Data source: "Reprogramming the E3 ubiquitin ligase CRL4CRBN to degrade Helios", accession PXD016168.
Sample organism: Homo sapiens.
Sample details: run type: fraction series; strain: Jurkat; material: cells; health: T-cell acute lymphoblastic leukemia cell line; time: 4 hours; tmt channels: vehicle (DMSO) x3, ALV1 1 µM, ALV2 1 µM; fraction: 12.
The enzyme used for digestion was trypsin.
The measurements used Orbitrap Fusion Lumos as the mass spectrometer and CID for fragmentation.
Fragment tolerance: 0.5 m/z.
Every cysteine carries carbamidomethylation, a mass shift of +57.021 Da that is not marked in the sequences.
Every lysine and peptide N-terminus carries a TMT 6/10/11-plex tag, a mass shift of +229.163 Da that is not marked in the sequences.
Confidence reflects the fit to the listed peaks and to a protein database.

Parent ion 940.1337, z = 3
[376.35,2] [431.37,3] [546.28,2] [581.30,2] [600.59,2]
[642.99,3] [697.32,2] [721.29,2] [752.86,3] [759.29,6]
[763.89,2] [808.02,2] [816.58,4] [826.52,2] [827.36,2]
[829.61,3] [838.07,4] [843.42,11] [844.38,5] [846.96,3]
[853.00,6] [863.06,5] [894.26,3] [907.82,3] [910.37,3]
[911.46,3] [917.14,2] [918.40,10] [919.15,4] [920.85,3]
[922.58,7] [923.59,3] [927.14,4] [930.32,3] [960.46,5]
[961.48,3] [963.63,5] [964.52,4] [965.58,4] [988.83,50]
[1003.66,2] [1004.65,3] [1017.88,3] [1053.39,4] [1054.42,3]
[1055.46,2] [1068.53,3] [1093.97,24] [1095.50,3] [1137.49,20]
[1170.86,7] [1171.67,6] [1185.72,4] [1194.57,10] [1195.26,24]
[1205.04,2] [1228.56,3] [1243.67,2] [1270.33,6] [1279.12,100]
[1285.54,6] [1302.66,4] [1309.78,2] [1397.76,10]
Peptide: EN(deam)GSDNLPSSAGSGDKPLSDPAPF, 0.65 / ENGSDN(deam)LPSSAGSGDKPLSDPAPF, 0.15
Matched peaks (best match):
y4 431.37
y5 546.28
y8 843.42
y15^2 838.07
b7 960.46
b11 1302.66
b16^2 988.83
b18^2 1093.97
b19^2 1137.49
b20^2 1194.57
b22^2 1279.12
b11-NH3 1285.54
y8+i 844.38
b7+i 961.48